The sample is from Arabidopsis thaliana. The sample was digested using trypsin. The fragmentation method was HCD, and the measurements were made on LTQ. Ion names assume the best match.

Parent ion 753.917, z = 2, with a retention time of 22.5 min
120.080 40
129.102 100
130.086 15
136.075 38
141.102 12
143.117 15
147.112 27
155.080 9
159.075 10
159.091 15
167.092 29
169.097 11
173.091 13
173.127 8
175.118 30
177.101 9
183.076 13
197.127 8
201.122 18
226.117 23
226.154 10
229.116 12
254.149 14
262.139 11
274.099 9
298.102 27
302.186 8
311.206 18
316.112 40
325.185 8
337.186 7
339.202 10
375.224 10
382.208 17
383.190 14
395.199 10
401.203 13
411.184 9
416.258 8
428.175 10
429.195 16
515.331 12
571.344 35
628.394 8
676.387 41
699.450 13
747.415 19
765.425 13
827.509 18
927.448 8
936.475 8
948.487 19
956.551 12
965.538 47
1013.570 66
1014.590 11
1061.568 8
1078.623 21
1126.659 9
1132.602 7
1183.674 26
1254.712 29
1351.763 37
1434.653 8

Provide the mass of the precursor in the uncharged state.
Subtract 1.00728 from the m/z and multiply the result by 2: 1505.819 Da.

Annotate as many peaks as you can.
147.112 -> y1+ +K; 262.139 -> y2+ +D; 375.224 -> y3+ +L; 571.344 -> y5+ +PV; 765.425 -> y6+ +H(cam); 965.538 -> y8+ +SL; 1078.623 -> y9+ +I; 316.112 -> b3+ +EAD; 429.195 -> b4+ +L; 936.475 -> b8+; 1132.602 -> b10+ +PV; 129.102 -> y1-H2O+; 130.086 -> y1-NH3+; 747.415 -> y6-H2O+; 183.076 -> b2-H2O+; 298.102 -> b3-H2O+; 411.184 -> b4-H2O+; 173.091 -> a2+; 401.203 -> a4+; 395.199 -> int(SLH(cam))

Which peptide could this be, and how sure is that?
EADLISLH(cam)PVLDK
Match confidence: highly likely, 90%